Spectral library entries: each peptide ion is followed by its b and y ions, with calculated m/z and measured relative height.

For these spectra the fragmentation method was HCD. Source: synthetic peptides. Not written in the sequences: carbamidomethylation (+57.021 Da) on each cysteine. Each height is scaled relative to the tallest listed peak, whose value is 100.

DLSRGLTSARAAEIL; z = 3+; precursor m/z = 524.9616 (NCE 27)
132.102;29 (y1)
229.118;1 (b2)
245.186;4 (y2)
372.206;1 (b7^2)
466.264;1 (y9^2)
529.291;1 (b10^2)
564.810;1 (b11^2)
600.328;4 (b12^2)
642.357;1 (b6)
664.849;100 (b13^2)
672.404;1 (y6)
672.883;3 (y13^2)
721.392;76 (b14^2)
830.473;1 (y8)
931.521;1 (y9)

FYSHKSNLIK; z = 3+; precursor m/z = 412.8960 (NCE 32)
147.113;100 (y1)
187.144;3 (y3^2)
244.166;5 (y4^2)
260.197;18 (y2)
311.139;5 (b2)
373.281;3 (y3)
420.259;34 (y7^2)
463.775;41 (y8^2)
487.324;4 (y4)
489.246;3 (b8^2)
574.356;28 (y5)
702.451;34 (y6)
839.510;3 (y7)

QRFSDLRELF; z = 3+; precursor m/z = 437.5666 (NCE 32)
166.086;100 (y1)
279.170;15 (y2)
285.167;9 (b2)
452.243;36 (b7^2)
516.765;65 (b8^2)
564.314;13 (y4)
573.307;12 (b9^2)
634.294;48 (b5)
677.398;14 (y5)
792.425;8 (y6)

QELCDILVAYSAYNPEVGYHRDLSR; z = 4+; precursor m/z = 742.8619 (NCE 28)
175.119;9 (y1)
258.108;5 (b2)
371.193;5 (b3)
375.235;8 (y3)
443.562;7 (y11^3)
490.262;2 (y4)
531.223;3 (b4)
551.791;5 (y9^2)
559.609;2 (y14^3)
616.313;6 (y10^2)
642.975;6 (y16^3)
646.250;12 (b5)
664.839;52 (y11^2)
721.860;42 (y12^2)
737.371;8 (y19^3)
759.334;40 (b6)
803.392;73 (y13^2)
838.911;59 (y14^2)
872.418;46 (b7)
882.427;100 (y15^2)
946.485;4 (y7)
963.958;67 (y16^2)
971.487;13 (b8)
999.477;60 (y17^2)
1042.524;13 (b9)
1049.011;16 (y18^2)

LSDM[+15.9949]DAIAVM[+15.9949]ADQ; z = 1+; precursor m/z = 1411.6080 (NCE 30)
147.076;6 (y1)
262.103;8 (y2)
316.150;4 (b3)
333.140;8 (y3)
463.186;15 (b4)
480.176;39 (y4)
578.213;29 (b5)
579.244;17 (y5)
649.250;100 (b6)
650.281;24 (y6)
762.334;43 (b7)
763.365;12 (y7)
833.371;41 (b8)
932.439;23 (b9)
1079.475;9 (b10)

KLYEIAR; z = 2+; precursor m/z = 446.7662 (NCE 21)
175.119;5 (y1)
242.186;15 (b2)
246.156;3 (y2)
326.177;1 (y5^2)
359.240;8 (y3)
382.719;1 (y6^2)
405.250;3 (b3)
488.283;15 (y4)
534.292;3 (b4)
647.376;2 (b5)
651.346;100 (y5)
718.413;3 (b6)
764.430;76 (y6)

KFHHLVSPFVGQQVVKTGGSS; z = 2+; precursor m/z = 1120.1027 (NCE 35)
408.173;14 (y5)
413.230;64 (b3)
536.267;100 (y6)
550.288;49 (b4)
596.835;21 (b10^2)
625.346;12 (b11^2)
663.373;56 (b5)
689.375;24 (b12^2)
753.404;48 (b13^2)
762.441;72 (b6)
802.938;23 (b14^2)
849.473;46 (b7)
982.521;9 (y19^2)
1047.543;10 (y11)
1093.594;31 (b9)
1192.663;31 (b10)
1249.684;9 (b11)
1390.733;13 (y14)
1477.765;14 (y15)
1576.833;8 (y16)

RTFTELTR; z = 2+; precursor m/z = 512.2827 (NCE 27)
175.119;95 (y1)
276.167;5 (y2)
389.251;80 (y3)
425.227;16 (b7^2)
518.293;5 (y4)
619.341;7 (y5)
635.315;95 (b5)
748.399;56 (b6)
766.409;24 (y6)
849.446;90 (b7)
867.457;100 (y7)